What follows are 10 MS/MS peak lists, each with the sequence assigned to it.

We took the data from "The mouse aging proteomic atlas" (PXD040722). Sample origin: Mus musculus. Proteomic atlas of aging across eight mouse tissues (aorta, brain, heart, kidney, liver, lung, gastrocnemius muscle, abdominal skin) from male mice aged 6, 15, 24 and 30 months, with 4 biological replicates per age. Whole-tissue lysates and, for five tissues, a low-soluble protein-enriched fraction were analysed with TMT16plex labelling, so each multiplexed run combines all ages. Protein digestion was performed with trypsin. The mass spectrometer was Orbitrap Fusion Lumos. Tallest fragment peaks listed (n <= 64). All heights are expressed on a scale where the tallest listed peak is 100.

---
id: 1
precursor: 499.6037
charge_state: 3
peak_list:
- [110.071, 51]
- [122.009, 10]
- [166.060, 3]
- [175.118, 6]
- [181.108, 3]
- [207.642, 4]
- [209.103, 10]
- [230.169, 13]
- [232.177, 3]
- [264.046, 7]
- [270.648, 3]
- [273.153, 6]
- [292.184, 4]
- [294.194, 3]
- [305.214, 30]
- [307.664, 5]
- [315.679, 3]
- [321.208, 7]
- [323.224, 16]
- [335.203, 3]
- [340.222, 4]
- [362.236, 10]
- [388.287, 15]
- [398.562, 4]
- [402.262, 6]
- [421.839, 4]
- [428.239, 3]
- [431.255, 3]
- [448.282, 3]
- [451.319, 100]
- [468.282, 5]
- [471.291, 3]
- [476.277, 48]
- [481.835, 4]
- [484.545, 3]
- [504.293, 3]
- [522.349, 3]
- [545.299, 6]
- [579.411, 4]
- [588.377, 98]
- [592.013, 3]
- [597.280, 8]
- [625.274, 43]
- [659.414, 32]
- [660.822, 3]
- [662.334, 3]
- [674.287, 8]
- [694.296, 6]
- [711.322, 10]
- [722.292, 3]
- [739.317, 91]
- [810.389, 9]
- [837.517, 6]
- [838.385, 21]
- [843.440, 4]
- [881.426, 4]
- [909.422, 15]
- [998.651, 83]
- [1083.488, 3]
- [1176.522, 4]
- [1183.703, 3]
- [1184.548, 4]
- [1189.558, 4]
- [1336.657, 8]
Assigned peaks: y1 +K[+304.2071] at 451.32; y2 +H at 588.38; y3 +A at 659.41; b1 +[+304.2071]-G at 362.24; b2 +N at 476.28; b3 +C[+45.9877] at 625.27; b4 +N at 739.32; b5 +V at 838.39; b6 +A at 909.42; b4-NH3 at 722.29; a2 at 448.28; a3 at 597.28; a4 at 711.32; a5 at 810.39; a6 at 881.43; internal-AH-CO at 181.11; internal-AH at 209.10; internal-NC[+45.9877] at 264.05; H immonium at 110.07; whole tag at 305.21
Interpretation: [+304.2071]-GNC[+45.9877]NVAHK[+304.2071]
Match confidence: fairly confident
Alternatives: none
From protein: ATP-sensitive inward rectifier potassium channel 11 (Kcnj11, Q61743) | Organism: Mus musculus

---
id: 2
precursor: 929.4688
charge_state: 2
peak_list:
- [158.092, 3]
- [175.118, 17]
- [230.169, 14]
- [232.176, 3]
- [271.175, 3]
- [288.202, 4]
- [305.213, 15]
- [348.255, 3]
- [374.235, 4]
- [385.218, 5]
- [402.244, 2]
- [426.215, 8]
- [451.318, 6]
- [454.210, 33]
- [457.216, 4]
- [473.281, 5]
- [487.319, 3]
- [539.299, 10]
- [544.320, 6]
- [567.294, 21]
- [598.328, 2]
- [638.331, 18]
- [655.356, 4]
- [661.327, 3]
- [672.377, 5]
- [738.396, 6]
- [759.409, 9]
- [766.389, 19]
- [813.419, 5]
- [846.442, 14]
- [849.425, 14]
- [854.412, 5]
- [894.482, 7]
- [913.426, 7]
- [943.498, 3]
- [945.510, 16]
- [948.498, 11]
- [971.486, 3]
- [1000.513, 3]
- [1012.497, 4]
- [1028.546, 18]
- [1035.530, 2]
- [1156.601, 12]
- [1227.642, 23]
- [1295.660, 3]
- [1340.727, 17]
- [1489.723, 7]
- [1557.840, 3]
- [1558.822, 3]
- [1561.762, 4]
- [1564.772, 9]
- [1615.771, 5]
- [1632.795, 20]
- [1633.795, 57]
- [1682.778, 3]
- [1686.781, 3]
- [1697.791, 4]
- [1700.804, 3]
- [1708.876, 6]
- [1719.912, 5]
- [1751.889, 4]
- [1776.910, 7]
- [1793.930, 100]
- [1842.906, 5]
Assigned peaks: y1 +R at 175.12; y2 +I at 288.20; y3 +N at 402.24; y4 +A at 473.28; y5 +A at 544.32; y6 +Q at 672.38; y7 +S at 759.41; y8 +S at 846.44; y9 +V at 945.51; b1 +[+304.2071]-C[+45.9877] at 454.21; b2 +I at 567.29; b3 +A at 638.33; b4 +Q at 766.39; b5 +M[+15.9949] at 913.43; b6 +V at 1012.50; y1-NH3 at 158.09; y2-NH3 at 271.18; y3-NH3 at 385.22; y6-NH3 at 655.36; y10-CH4SO at 1028.55; y11-CH4SO at 1156.60; y12-CH4SO at 1227.64; y13-CH4SO at 1340.73; b5-CH4SO at 849.43; b6-CH4SO at 948.50; b7-CH4SO at 1035.53; a1 at 426.22; a2 at 539.30; a4 at 738.40; whole tag at 305.21
Interpretation: [+304.2071]-C[+45.9877]IAQM[+15.9949]VSSQAANIR
Match confidence: fairly confident
Alternatives: none
From protein: Brefeldin A-inhibited guanine nucleotide-exchange protein 2 (Arfgef2, A2A5R2) | Organism: Mus musculus

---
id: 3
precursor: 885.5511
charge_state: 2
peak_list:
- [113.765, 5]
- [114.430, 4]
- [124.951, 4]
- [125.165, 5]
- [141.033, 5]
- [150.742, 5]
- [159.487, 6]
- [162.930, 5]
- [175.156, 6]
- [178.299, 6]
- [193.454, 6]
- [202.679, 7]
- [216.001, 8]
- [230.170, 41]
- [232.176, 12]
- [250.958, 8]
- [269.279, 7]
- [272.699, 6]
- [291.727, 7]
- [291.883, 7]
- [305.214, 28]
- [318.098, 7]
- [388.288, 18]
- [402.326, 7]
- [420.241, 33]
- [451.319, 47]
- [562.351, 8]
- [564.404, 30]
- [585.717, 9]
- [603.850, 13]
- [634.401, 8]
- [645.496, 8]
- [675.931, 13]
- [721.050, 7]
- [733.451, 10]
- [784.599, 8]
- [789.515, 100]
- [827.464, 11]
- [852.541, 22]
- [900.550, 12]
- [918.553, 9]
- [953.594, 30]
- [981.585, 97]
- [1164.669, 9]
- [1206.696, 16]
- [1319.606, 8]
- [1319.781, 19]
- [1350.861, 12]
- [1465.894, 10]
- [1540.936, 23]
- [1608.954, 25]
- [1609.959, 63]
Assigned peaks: y1 +K[+304.2071] at 451.32; y2 +L at 564.40; y4 +PQ at 789.52; y5 +E at 918.55; y6 +K[+304.2071] at 1350.86; y6^2 at 675.93; b1 +[+304.2071]-D at 420.24; b2 +K[+304.2071] at 852.54; b3 +E at 981.59; b5 +PQ at 1206.70; b5^2 at 603.85; b6 +L at 1319.78; y5-H2O at 900.55; a3 at 953.59; internal-K[+304.2071]E at 562.35; whole tag at 305.21
Interpretation: [+304.2071]-DK[+304.2071]EPQLK[+304.2071]
Match confidence: fairly confident
Alternatives: none
Mass error: +0.4 ppm | From protein: Triadin (Trdn, E9Q9K5) | Organism: Mus musculus

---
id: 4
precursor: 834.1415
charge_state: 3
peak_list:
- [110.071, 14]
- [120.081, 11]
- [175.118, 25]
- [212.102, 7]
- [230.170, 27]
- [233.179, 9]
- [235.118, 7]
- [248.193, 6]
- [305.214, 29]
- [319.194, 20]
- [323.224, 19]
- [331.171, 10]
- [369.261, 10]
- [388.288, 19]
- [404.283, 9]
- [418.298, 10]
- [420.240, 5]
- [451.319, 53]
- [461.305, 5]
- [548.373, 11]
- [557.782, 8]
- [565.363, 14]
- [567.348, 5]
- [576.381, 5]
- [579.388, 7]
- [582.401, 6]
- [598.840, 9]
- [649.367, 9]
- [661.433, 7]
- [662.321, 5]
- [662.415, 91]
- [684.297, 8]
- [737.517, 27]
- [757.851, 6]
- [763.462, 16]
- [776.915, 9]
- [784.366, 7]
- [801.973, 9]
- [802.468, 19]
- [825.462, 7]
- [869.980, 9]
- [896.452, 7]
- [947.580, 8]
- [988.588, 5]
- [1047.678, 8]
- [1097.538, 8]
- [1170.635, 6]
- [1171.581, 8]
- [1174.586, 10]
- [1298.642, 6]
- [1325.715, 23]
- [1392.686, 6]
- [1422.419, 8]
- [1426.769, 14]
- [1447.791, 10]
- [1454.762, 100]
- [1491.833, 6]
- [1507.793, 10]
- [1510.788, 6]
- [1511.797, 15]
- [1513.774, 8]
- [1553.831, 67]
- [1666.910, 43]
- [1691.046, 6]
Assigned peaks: y1 +K[+304.2071] at 451.32; y2 +N at 565.36; y3 +P at 662.42; y4 +T at 763.46; y6 +LA at 947.58; b1 +[+304.2071]-K[+304.2071] at 737.52; b1^2 at 369.26; b4 +PNV at 1047.68; b5^2 +C[+45.9877] at 598.84; b6 +E at 1325.72; b7 +E at 1454.76; b8 +V at 1553.83; b9 +L at 1666.91; a7 at 1426.77; internal-PN at 212.10; whole tag at 305.21
Interpretation: [+304.2071]-K[+304.2071]PNVC[+45.9877]EEVLATPNK[+304.2071]
Match confidence: fairly confident
Alternatives: none
From protein: G patch domain-containing protein 8 (Gpatch8, A2A6A1) | Organism: Mus musculus

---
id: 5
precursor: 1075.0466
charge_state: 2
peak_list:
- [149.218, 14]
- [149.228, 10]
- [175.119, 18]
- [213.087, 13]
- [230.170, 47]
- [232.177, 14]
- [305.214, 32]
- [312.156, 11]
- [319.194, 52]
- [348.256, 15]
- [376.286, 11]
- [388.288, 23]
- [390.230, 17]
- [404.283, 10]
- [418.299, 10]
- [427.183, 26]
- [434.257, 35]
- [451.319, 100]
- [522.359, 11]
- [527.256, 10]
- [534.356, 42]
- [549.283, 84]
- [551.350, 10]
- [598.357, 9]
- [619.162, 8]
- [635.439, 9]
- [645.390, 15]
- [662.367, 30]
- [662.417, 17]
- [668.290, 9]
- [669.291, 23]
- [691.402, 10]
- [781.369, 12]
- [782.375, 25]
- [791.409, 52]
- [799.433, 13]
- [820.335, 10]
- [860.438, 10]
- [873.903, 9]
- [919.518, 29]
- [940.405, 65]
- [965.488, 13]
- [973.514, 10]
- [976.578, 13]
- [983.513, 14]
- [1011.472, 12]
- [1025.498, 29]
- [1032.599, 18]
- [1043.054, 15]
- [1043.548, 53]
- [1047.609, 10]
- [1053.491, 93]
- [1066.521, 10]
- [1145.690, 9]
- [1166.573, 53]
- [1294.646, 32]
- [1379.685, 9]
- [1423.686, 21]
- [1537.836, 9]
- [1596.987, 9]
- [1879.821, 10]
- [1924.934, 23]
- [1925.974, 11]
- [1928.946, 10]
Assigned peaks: y1 +K[+304.2071] at 451.32; y2 +M[+15.9949] at 598.36; y5 +QEQ at 983.51; b1 +[+304.2071]-E at 434.26; b2 +D at 549.28; b3 +L at 662.37; b4 +E at 791.41; b5 +C[+45.9877] at 940.41; b6 +L at 1053.49; b7 +I at 1166.57; b9 +QE at 1423.69; y2-CH4SO at 534.36; y3-CH4SO at 662.42; y5-CH4SO at 919.52; y6-CH4SO at 1032.60; y7-CH4SO at 1145.69; a6 at 1025.50; whole tag at 305.21
Interpretation: [+304.2071]-EDLEC[+45.9877]LIQEQM[+15.9949]K[+304.2071]
Match confidence: fairly confident
Alternatives: none
From protein: Gamma-adducin (Add3, Q9QYB5) | Organism: Mus musculus

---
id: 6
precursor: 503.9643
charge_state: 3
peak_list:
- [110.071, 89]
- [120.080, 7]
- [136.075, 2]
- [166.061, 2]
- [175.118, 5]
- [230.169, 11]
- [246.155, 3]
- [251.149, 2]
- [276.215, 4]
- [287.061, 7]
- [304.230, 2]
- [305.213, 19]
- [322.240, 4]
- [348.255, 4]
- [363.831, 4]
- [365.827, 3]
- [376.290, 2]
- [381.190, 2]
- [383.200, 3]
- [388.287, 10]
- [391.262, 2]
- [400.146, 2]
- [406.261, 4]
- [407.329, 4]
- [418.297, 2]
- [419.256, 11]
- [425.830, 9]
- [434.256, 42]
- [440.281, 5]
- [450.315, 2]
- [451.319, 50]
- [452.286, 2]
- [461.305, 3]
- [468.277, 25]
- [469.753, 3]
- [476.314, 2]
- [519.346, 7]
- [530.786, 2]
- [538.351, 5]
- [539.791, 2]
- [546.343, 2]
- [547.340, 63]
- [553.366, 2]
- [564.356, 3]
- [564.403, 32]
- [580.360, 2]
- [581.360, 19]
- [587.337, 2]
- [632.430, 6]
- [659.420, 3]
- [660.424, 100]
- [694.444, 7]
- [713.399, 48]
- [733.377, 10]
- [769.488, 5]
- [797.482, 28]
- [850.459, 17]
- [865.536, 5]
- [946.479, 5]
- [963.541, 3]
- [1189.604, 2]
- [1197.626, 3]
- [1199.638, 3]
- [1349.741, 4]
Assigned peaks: y1 +K[+304.2071] at 451.32; y2 +L at 564.40; y3 +C[+45.9877] at 713.40; y4 +H at 850.46; y5 +L at 963.54; b1 +[+304.2071]-E at 434.26; b2 +I at 547.34; b3 +L at 660.42; b4 +H at 797.48; b5 +C[+45.9877] at 946.48; a1 at 406.26; a2 at 519.35; a3 at 632.43; a4 at 769.49; internal-LH at 251.15; internal-HC[+45.9877] at 287.06; internal-LHC[+45.9877] at 400.15; H immonium at 110.07; whole tag at 305.21
Interpretation: [+304.2071]-EILHC[+45.9877]LK[+304.2071]
Match confidence: fairly confident
Alternatives: none
From protein: RNA cytosine C(5)-methyltransferase NSUN2 (Nsun2, Q1HFZ0) | Organism: Mus musculus

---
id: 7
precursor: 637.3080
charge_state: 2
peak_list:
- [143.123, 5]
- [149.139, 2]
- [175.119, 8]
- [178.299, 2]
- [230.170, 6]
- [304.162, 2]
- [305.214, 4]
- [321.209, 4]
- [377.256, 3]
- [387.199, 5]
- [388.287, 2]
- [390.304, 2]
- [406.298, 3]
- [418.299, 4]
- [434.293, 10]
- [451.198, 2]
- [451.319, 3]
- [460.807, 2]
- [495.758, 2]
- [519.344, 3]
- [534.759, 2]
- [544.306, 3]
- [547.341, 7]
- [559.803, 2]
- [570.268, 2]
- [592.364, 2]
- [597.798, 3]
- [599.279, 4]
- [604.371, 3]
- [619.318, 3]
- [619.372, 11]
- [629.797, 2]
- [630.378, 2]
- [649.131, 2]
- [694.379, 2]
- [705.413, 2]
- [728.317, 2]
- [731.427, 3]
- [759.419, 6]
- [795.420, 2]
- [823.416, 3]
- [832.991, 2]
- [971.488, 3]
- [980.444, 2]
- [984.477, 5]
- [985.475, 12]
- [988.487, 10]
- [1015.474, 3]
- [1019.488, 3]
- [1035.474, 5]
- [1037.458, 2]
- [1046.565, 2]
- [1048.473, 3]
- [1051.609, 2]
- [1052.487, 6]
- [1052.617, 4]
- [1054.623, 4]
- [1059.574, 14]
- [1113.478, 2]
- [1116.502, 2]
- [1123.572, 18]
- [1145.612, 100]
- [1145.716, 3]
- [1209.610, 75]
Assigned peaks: y1 +R at 175.12; y2 +E at 304.16; y3 +M[+15.9949] at 451.20; b1 +[+304.2071]-L at 418.30; b2 +E at 547.34; b3 +M[+15.9949] at 694.38; b4 +E at 823.42; y3-CH4SO at 387.20; b3-CH4SO at 630.38; b4-CH4SO at 759.42; a1 at 390.30; a2 at 519.34; a4 at 795.42; whole tag at 305.21
Interpretation: [+304.2071]-LEM[+15.9949]EM[+15.9949]ER
Match confidence: fairly confident
Alternatives: none
Mass error: -0.0 ppm | From protein: Unconventional myosin-XVIIIa (Myo18a, Q9JMH9) | Organism: Mus musculus

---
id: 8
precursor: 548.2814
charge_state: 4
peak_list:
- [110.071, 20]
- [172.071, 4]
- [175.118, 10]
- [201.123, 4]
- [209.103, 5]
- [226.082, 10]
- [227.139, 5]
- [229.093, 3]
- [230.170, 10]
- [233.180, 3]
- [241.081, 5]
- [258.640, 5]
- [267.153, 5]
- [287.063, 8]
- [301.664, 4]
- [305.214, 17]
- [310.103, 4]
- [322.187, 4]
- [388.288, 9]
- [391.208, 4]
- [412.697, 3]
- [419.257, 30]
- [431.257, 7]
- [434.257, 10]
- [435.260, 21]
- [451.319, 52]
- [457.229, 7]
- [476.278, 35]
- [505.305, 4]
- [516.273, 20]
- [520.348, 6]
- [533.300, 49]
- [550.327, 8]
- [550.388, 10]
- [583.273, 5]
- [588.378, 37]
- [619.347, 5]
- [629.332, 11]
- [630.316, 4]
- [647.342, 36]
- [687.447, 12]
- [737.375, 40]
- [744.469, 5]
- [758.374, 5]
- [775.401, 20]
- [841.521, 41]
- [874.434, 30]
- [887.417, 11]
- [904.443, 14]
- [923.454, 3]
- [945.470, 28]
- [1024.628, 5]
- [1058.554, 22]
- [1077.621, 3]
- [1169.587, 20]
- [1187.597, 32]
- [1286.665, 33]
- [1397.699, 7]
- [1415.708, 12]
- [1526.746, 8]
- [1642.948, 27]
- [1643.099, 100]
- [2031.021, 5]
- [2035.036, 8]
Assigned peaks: y1 +K[+304.2071] at 451.32; y2 +H at 588.38; y3 +C[+45.9877] at 737.38; y4 +H at 874.43; y5 +A at 945.47; y6 +I at 1058.55; y7 +E at 1187.60; y8 +V at 1286.67; y9 +E at 1415.71; b1 +[+304.2071]-N at 419.26; b2 +G at 476.28; b3 +G at 533.30; b4 +N at 647.34; b5 +Q at 775.40; b6 +E at 904.44; y7-H2O at 1169.59; y9-H2O at 1397.70; y10-NH3 at 1526.75; b3-NH3 at 516.27; b4-H2O at 629.33; b4-NH3 at 630.32; b5-NH3 at 758.37; b6-NH3 at 887.42; a3 at 505.31; a4 at 619.35; internal-GN at 172.07; internal-AH at 209.10; internal-GGN at 229.09; internal-HC[+45.9877] at 287.06; internal-IAH at 322.19; H immonium at 110.07; whole tag at 305.21
Interpretation: [+304.2071]-NGGNQEVEIAHC[+45.9877]HK[+304.2071]
Match confidence: fairly confident
Alternatives: none
From protein: cAMP-dependent protein kinase type II-alpha regulatory subunit (Prkar2a, P12367) | Organism: Mus musculus

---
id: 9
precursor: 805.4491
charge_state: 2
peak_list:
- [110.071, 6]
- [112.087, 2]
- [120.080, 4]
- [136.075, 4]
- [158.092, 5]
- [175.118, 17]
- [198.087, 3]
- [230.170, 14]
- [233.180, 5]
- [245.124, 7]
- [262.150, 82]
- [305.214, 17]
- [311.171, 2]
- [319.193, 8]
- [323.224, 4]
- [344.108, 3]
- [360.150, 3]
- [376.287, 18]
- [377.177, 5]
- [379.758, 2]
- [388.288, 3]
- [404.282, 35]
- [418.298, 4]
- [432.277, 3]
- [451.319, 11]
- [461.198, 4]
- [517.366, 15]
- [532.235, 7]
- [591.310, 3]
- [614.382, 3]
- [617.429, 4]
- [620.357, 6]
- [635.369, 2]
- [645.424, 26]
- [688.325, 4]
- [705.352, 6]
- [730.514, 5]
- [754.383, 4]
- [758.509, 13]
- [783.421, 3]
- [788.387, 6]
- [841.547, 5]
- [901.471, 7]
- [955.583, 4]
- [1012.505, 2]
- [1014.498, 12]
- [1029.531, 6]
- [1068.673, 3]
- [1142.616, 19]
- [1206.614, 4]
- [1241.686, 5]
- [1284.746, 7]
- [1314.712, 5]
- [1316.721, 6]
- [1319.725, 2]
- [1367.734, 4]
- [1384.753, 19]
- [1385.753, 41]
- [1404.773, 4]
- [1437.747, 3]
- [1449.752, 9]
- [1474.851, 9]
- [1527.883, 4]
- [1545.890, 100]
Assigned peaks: y1 +R at 175.12; y2 +S at 262.15; y3 +D at 377.18; y5 +LT at 591.31; y6 +N at 705.35; y10 at 1206.61; b1 +[+304.2071]-V at 404.28; b2 +L at 517.37; b3 +Q at 645.42; b4 +L at 758.51; y1-NH3 at 158.09; y2-NH3 at 245.12; y3-NH3 at 360.15; y4-NH3 at 461.20; y6-NH3 at 688.33; y7-CH4SO at 788.39; y8-CH4SO at 901.47; y9-CH4SO at 1029.53; y10-CH4SO at 1142.62; b5-CH4SO at 841.55; b6-CH4SO at 955.58; b7-CH4SO at 1068.67; b9-CH4SO at 1284.75; a1 at 376.29; a3 at 617.43; a4 at 730.51; R-NH3 immonium at 112.09; whole tag at 305.21
Interpretation: [+304.2071]-VLQLM[+15.9949]NLTDSR
Match confidence: confident
Alternatives: none
Mass error: +0.4 ppm | From protein: Exportin-7 (Xpo7, Q9EPK7) | Organism: Mus musculus

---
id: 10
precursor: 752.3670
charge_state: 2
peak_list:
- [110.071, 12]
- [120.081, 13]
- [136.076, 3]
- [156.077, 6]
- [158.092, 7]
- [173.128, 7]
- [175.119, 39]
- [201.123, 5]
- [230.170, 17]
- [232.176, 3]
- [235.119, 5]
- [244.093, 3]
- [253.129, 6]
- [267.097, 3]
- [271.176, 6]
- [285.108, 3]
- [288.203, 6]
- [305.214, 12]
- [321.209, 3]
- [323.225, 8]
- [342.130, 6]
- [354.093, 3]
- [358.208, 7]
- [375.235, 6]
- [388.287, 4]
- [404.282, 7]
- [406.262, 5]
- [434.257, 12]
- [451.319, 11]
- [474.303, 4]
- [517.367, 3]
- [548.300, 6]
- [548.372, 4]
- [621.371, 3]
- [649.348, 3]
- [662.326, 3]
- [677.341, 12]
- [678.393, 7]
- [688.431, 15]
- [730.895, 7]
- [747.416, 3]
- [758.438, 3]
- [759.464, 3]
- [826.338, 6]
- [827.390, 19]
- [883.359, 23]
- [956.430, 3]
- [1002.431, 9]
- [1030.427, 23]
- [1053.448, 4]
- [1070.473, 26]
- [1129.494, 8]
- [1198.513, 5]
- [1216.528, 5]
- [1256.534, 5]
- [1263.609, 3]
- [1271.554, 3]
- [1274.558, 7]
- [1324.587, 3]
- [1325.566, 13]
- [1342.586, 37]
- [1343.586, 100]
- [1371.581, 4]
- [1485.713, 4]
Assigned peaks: y1 +R at 175.12; y2 +L at 288.20; y3 +S at 375.24; y4 +V at 474.30; y5 +F at 621.37; y6 +G at 678.39; y7 +C[+45.9877] at 827.39; y8 +E at 956.43; y9 +N at 1070.47; b1 +[+304.2071]-E at 434.26; b2 +N at 548.30; b3 +E at 677.34; b4 +C[+45.9877] at 826.34; b5 +G at 883.36; b6 +F at 1030.43; b7 +V at 1129.49; b8 +S at 1216.53; y1-NH3 at 158.09; y2-NH3 at 271.18; y3-NH3 at 358.21; y9-NH3 at 1053.45; b8-H2O at 1198.51; a1 at 406.26; a3 at 649.35; a6 at 1002.43; internal-SL-CO at 173.13; internal-SL at 201.12; internal-NE at 244.09; internal-C[+45.9877]GF at 354.09; F immonium at 120.08; whole tag at 305.21
Interpretation: [+304.2071]-ENEC[+45.9877]GFVSLR
Match confidence: fairly confident
Alternatives: none
From protein: E3 ubiquitin-protein ligase RNF213 (Rnf213, E9Q555) | Organism: Mus musculus